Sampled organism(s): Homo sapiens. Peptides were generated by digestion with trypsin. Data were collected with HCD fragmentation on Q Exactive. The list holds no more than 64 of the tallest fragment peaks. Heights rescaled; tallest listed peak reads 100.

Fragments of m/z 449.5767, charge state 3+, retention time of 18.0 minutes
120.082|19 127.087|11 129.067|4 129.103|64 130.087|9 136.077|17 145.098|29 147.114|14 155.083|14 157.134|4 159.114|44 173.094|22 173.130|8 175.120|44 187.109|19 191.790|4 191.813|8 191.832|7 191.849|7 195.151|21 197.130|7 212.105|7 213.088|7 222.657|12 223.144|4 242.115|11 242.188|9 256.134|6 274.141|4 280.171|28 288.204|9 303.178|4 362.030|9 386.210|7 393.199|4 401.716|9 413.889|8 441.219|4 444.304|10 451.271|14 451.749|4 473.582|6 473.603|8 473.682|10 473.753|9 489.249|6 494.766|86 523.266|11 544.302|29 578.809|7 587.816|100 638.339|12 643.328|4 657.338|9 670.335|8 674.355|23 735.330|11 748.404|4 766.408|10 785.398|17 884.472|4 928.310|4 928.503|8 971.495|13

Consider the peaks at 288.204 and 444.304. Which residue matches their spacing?
That is a gap of 156.100, so it matches arginine (R) (residue mass 156.101).

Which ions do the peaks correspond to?
145.098 a2
155.083 b2-18
159.114 int SV-28
173.094 b2
175.120 y1
187.109 int SV
222.657 y3^2
242.115 b3-18
274.141 int SVS
280.171 y4^2
288.204 y2
393.199 y6-17^2
401.716 y6^2
444.304 y3
494.766 y8^2
544.302 y9^2
578.809 y10-18^2
587.816 y10^2
638.339 y11^2
657.338 y5-17
674.355 y5
785.398 y6-17
884.472 y7-17
971.495 y8-17

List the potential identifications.
1. ATSVSVQDDRIR | near certain

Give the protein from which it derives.
DNA mismatch repair protein Msh3 (MSH3, P20585), residues 443 to 454.

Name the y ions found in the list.
y1, y2, y3, y4, y5, y6, y8, y9, y10 and y11.

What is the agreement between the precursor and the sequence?
m/z calculated: 449.5723. Resulting error: +9.8 ppm.

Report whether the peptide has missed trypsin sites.
Cleavage did not occur after R10; the total is 1.